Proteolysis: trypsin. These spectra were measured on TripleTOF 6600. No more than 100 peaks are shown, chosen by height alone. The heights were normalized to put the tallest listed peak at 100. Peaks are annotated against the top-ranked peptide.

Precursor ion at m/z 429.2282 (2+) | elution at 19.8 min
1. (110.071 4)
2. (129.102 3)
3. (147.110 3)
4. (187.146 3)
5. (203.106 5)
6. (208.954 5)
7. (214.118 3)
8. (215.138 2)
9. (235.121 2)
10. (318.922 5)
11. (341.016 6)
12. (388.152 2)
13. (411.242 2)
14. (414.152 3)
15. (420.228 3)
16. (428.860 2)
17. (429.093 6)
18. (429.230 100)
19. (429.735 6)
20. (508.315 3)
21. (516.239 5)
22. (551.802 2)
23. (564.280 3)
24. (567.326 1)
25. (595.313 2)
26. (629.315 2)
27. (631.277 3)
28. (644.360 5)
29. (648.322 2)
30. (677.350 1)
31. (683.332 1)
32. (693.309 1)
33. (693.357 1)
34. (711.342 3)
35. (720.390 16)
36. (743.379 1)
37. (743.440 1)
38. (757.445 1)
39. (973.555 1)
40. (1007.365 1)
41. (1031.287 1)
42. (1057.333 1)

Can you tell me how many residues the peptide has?
A total of 7 residues.

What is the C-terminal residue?
K (lysine).

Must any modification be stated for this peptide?
Modifications to report: none.

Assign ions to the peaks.
p^2 at 429.230; y6 at 720.390; p^2 M+1 at 429.735; immonium H at 110.071; y1-H2O at 129.102; p-H2O^2 at 420.228; y4 at 508.315; b5 at 564.280; y1 at 147.110; b6 at 711.342; b2 at 235.121

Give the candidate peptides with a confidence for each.
HPDTIFK
Est. probability: 0.95
Alternative assignments: -